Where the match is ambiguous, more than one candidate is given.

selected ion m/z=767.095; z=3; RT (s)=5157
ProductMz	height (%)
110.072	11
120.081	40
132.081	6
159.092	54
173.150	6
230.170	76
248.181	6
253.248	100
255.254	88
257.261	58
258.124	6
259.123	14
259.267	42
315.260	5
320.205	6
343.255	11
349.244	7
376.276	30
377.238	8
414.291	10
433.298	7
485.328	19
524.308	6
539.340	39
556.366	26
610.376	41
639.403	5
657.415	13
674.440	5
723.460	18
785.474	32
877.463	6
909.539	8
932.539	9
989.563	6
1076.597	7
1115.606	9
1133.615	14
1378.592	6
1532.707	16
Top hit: [TMT6plex]-LAAATQFGSGWAWLAYK[TMT6plex] (confident)
Modifications: a TMT 6/10/11-plex tag on the N-terminus and a TMT 6/10/11-plex tag on K17
Interpreted peaks: y1 376.276; y2 539.340; y3 610.376; y4 723.460; y5 909.539; b1 343.255; b2 414.291; b3 485.328; b4 556.366; b5 657.415; b6 785.474; b7 932.539; b8 989.563; b9 1076.597; b10 1133.615; b5-H2O 639.403; b10-H2O 1115.606; a1 315.260; int WA 258.124; immonium F 120.081; immonium W 159.092; tag ion 230.170

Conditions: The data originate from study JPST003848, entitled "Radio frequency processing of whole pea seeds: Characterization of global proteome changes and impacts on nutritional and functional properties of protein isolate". This one is from Lathyrus oleraceus subsp. oleraceus. Experimental condition: material: seed protein isolate. Peptides were generated by digestion with trypsin. MS instrument: Q Exactive.